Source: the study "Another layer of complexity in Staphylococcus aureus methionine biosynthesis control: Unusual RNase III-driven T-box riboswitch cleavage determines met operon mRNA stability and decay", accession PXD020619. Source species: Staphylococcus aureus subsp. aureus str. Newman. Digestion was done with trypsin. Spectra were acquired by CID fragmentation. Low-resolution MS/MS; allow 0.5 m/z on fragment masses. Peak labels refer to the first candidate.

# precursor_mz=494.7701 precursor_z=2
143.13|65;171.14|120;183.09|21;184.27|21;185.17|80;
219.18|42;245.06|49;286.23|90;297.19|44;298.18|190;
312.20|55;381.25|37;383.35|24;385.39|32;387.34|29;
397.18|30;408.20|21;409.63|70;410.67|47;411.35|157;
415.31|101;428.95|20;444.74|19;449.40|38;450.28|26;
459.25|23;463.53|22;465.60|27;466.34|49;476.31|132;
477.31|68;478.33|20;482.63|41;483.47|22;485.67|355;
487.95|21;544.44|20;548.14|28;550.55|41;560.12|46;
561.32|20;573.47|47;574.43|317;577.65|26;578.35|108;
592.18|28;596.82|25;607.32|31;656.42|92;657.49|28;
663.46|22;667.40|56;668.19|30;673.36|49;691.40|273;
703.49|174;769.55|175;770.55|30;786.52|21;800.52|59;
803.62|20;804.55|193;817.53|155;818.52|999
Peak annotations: 143.13 (a2); 171.14 (b2); 185.17 (y1); 286.23 (b3); 298.18 (y2); 397.18 (b4-H2O); 411.35 (y3); 415.31 (b4); 466.34 (y7²⁺); 485.67 (p-H2O²⁺); 574.43 (y4); 578.35 (b5); 663.46 (a6); 673.36 (b6-H2O); 691.40 (b6); 703.49 (y5); 786.52 (b7-H2O); 800.52 (y6-H2O); 804.55 (b7); 818.52 (y6)
Best match: GIDEYLIR(+10)
Confidence in the match: confident
PTMs: a heavy SILAC label on R8; Formula: C38[13C]6H71N7[15N]4O14; Calculated monoisotopic mass: 987.5265 Da; Precursor mass error: -0.8 ppm; Share of listed intensity explained: 65%; Backbone bonds with an ion: 7 of 7; Protein: homocysteine desulfhydrase (NWMN_0351, A0A0H3KEB2); Protein positions: 332-339; Organism: Staphylococcus aureus; Observed mass: 987.526 Da